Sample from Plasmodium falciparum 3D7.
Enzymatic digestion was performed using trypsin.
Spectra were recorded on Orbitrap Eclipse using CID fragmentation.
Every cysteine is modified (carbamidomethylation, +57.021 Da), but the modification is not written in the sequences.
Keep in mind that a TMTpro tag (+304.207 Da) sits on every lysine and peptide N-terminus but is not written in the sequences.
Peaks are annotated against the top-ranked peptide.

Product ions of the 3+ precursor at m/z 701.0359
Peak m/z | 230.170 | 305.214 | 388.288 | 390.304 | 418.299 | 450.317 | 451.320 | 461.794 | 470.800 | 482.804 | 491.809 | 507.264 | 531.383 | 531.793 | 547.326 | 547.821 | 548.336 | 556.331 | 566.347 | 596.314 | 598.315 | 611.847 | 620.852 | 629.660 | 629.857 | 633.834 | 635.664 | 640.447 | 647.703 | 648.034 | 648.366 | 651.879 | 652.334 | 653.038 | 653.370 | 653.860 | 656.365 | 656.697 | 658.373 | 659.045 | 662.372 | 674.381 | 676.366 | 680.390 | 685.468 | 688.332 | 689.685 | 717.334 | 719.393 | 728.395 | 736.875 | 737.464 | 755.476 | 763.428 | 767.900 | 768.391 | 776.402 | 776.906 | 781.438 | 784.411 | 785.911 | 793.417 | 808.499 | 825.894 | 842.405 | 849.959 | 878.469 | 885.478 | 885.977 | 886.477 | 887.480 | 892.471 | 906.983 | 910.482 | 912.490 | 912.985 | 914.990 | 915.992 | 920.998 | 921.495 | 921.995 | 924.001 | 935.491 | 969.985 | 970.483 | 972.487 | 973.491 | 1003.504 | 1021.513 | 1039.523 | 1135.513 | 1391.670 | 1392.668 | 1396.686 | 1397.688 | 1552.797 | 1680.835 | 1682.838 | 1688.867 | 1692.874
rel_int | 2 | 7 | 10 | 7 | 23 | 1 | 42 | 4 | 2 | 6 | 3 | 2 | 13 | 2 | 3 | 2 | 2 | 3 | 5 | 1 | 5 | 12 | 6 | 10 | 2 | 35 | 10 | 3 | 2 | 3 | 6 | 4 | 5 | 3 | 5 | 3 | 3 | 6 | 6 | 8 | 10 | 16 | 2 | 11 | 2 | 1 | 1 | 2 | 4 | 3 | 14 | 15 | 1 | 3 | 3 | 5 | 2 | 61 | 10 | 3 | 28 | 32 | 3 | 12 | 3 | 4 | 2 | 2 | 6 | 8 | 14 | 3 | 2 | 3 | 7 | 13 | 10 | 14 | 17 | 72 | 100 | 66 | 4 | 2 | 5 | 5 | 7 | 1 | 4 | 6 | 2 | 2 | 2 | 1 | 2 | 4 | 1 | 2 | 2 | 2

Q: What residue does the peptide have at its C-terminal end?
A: K, lysine.

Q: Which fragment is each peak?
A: cleaved tag (305.214), a(1) (390.304), b(1) (418.299), y(1) (451.320), b(6)-H3PO4²⁺ (482.804), b(2) (531.383), b(6)²⁺ (531.793), b(7)-H3PO4²⁺ (547.326), y(2)-H2O (548.336), y(2) (566.347), b(7)²⁺ (596.314), y(7)²⁺ (598.315), b(8)-H3PO4²⁺ (611.847), y(8)²⁺ (633.834), a(3) (640.447), y(3) (680.390), y(9)²⁺ (717.334), b(10)-H3PO4²⁺ (719.393), y(10)-H3PO4²⁺ (736.875), b(4)-H3PO4 (737.464), y(4)-H2O (763.428), b(11)-H3PO4²⁺ (776.906), y(4) (781.438), y(11)-H3PO4²⁺ (793.417), b(5)-H3PO4 (808.499), b(11)²⁺ (825.894), y(11)²⁺ (842.405), y(5)-H2O (892.471), y(5) (910.482), y(6)-H2O (1021.513), y(6) (1039.523), b(11)-H3PO4 (1552.797)

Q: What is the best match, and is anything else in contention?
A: IIHS(+79.97)AREETNDK - confident

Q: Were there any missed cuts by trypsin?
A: The chain stayed uncut after R6, which makes 1.